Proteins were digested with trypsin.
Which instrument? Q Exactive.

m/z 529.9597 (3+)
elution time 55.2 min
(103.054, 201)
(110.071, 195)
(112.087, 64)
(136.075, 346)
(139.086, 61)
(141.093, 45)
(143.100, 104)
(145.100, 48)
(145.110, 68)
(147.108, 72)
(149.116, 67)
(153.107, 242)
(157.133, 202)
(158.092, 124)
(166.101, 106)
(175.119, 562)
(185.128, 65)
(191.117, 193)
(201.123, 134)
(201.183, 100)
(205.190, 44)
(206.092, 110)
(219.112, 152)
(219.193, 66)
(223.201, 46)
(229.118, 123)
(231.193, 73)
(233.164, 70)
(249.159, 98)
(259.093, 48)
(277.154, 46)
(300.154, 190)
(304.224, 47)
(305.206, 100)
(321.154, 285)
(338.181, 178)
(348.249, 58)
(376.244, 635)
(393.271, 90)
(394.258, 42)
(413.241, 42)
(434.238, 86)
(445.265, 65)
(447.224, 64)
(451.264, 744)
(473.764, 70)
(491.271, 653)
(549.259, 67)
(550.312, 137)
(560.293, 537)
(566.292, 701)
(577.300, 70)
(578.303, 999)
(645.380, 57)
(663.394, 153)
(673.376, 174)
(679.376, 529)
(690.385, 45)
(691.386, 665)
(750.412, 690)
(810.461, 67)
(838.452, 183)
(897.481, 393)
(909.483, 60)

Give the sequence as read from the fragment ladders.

The precursor ion at m/z 529.9597 carries charge 3+, so its neutral mass is 1586.857 Da.

y series (read from the C-terminus; start 19.018, water plus a proton):
y1 175.119: +156.101 = R
y2 338.181: +163.062 = Y
y3 451.264: +113.083 = L/I
y4 566.292: +115.028 = D
y5 679.376: +113.084 = L/I
y6 750.412: +71.036 = A
y7 897.481: +147.069 = F
Difference between MH+ and the last y ion: 690.38 = unidentified residues

The b ladder begins at 1.007 (a proton) and is read from the N-terminus:
b1 376.244: +375.237 = A with the terminal +304.21
b2 491.271: +115.027 = tentatively D
b3 578.303: +87.032 = S
b4 691.386: +113.083 = L/I
b5 838.452: +147.066 = F
b6 909.483: +71.031 = A

So far the sequence reads [iTRAQ8plex]-A[gap 115.027]SLFALDLYR, with masses in place of the unread parts. Read L as L or I.

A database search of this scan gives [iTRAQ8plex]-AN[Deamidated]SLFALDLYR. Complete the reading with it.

The gap of 115.027 is N[Deamidated], calculated 115.027.
The peptide's calculated mass is 1586.861 Da.

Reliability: 99%
Annotation:
imm. R-NH3	112.087
imm. Y	136.075
internal AL-CO	157.133
y1-NH3	158.092
y1	175.119
internal AL	185.128
internal FA-CO	191.117
internal SL	201.123
internal FA	219.112
internal LD	229.118
internal LY-CO	249.159
internal LY	277.154
internal ALD	300.154
y2-NH3	321.154
y2	338.181
a1	348.249
b1	376.244
internal ALDL	413.241
y3-NH3	434.238
internal FALD	447.224
y3	451.264
b2	491.271
y4-NH3	549.259
a3	550.312
b3-H2O	560.293
y4	566.292
b3	578.303
a4	663.394
b4-H2O	673.376
y5	679.376
b4	691.386
y6	750.412
a5	810.461
b5	838.452
y7	897.481
b6	909.483